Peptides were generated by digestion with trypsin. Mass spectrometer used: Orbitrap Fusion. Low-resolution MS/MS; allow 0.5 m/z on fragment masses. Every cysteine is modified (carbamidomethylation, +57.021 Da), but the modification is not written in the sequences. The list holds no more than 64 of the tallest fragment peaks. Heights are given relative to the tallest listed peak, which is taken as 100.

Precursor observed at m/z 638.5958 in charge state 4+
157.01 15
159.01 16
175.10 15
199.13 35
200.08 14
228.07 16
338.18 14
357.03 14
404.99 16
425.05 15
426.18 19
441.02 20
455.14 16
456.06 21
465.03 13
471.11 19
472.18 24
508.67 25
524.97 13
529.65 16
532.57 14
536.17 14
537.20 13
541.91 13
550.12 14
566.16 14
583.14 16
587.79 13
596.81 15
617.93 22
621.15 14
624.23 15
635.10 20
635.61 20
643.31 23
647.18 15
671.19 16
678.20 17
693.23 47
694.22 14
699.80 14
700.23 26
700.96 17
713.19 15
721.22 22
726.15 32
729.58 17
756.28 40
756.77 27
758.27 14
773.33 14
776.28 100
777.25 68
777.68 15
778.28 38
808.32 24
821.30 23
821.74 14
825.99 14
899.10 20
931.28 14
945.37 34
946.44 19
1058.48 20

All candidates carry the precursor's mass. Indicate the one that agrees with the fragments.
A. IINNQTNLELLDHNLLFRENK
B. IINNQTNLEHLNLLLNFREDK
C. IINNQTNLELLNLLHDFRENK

C fits best. Matched b and y ions by option: 8 for A, 9 for B and 13 for C.

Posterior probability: 99%
Fragment annotation:
a2	199.13
b4	455.14
b5	583.14
y10++	643.31
y5	693.23
y5 iso1	694.22
y11++ or y17+++	699.80
y12++	756.28
y6	808.32
y7	945.37
y7 iso1	946.44
y8	1058.48